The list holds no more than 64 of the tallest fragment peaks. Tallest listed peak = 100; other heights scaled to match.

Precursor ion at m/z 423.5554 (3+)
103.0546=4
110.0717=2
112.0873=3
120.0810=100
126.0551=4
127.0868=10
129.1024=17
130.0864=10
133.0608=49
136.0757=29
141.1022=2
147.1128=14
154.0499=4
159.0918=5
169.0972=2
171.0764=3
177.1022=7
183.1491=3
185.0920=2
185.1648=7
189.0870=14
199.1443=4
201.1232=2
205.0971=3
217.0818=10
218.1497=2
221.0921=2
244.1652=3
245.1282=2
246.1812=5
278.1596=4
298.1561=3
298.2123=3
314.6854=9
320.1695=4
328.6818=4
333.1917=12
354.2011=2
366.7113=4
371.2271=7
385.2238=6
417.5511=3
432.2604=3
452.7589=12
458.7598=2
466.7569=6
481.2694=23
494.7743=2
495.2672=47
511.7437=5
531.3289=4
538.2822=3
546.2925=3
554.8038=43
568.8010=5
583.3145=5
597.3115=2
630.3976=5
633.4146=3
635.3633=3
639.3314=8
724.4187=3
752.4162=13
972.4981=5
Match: [+57.0215]-RQGRTLYGFGG [0.60]
Precursor neutral mass: 1267.644 Da
What each peak is:
y2	133.0608
b4²⁺	278.1596
b5²⁺	328.6818
b6²⁺	385.2238
b7²⁺	466.7569
b8²⁺	495.2672
b9²⁺	568.8010
b10²⁺	597.3115
b4-NH3	538.2822
b5-NH3	639.3314
b5-NH3²⁺	320.1695
b6-NH3	752.4162
b8-NH3	972.4981
precursor-H2O³⁺	417.5511
GF-CO internal	177.1022
GF internal	205.0971
YG internal	221.0921
R-NH3 immonium	112.0873
F immonium	120.0810
Y immonium	136.0757

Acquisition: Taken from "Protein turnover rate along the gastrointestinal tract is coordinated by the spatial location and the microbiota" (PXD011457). This one is from Mus musculus. For digestion, trypsin was used. Method used for fragmentation: HCD.